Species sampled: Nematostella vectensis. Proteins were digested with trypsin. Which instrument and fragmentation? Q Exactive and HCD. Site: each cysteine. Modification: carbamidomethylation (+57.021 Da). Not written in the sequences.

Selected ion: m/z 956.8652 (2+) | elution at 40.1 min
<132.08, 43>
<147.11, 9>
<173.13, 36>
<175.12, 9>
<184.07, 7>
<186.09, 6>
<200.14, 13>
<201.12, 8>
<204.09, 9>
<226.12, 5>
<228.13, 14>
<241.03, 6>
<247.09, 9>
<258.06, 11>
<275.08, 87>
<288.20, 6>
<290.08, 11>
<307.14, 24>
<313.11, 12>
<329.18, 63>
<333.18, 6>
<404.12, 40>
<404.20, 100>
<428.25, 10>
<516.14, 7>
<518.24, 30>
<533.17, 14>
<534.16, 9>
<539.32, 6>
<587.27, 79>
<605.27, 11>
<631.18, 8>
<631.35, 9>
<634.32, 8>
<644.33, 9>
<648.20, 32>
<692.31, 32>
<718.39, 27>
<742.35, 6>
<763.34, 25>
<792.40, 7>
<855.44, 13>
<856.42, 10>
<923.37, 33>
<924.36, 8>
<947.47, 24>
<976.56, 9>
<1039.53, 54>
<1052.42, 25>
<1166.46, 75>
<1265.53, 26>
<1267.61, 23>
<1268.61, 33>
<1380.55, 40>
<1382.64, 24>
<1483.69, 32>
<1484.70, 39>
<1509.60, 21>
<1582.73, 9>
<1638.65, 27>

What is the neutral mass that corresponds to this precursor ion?
Mass (neutral) 1911.716 Da, computed as (m/z − 1.00728) × 2.

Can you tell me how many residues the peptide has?
Residue count: 16.

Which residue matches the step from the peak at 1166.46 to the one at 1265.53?
The two peaks differ by 99.07; this matches valine (V), residue mass 99.07.

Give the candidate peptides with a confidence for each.
NCEEDVNECASSNPCK
Certainty: firm, 99%

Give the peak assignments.
147.11: y1; 247.09: a2; 258.06: b2-NH3; 275.08: b2; 290.08: int CE; 307.14: y2; 404.12: b3; 404.20: y3; 516.14: b4-NH3; 518.24: y4; 533.17: b4; 534.16: int CEED; 587.27: y5-H2O; 605.27: y5; 631.18: b5-NH3; 648.20: b5; 692.31: y6; 763.34: y7; 923.37: y8; 1052.42: y9; 1166.46: y10; 1265.53: y11; 1380.55: y12; 1509.60: y13; 1638.65: y14

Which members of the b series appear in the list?
b2, b3, b4 and b5.

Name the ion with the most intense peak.
m/z 404.20 is assigned as y3, that is, the last 3 residues (PCK), charge 1+.

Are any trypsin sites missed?
The peptide contains none.